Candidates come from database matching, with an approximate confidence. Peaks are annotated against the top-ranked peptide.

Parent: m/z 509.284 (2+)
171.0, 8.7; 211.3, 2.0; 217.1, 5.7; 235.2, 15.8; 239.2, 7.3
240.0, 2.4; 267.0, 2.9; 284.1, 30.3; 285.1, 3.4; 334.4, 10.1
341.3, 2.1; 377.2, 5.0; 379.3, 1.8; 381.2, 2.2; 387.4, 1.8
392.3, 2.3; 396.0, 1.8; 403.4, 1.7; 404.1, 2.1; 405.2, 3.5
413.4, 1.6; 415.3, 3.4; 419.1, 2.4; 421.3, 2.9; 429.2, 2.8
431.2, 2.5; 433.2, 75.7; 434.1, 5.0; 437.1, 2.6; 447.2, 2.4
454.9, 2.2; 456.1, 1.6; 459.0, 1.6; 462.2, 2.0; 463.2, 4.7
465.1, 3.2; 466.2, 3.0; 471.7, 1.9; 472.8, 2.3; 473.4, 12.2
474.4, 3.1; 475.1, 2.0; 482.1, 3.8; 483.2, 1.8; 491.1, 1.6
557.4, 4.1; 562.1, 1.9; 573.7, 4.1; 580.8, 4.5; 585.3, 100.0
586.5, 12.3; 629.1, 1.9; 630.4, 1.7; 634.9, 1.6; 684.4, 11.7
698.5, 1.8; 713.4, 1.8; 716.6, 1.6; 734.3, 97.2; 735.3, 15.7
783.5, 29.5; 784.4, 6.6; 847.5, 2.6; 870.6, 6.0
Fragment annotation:
b2+ 171.0
y2-H2O+ 217.1
y2+ 235.2
b3+ 284.1
b4+ 381.2
y4+ 433.2
y4+ 13C 434.1
b6+ 585.3
b6+ 13C 586.5
b7+ 684.4
y7+ 734.3
y7+ 13C 735.3
b8+ 783.5
b8+ 13C 784.4
y8+ 847.5
b9+ 870.6
Peptide: AVLPGFVVSE
Reliability: 99%
Lower-ranked matches: none found
Matched intensity: 75%
Cleavages seen: 7 of 9
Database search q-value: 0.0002
Protein match: Phosphoglucomutase (SPBC32F12.10, O74374)
Species: Schizosaccharomyces pombe
Measured neutral mass: 1016.553 Da
Residues whose order the peaks leave open: A1-V2, G5-F6

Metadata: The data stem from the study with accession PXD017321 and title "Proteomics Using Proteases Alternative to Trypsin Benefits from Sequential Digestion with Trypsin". The sample under study is from Schizosaccharomyces pombe OY26. Instrument: LTQ Orbitrap Elite (fragmentation by CID). Low-resolution MS/MS; allow 0.5 m/z on fragment masses.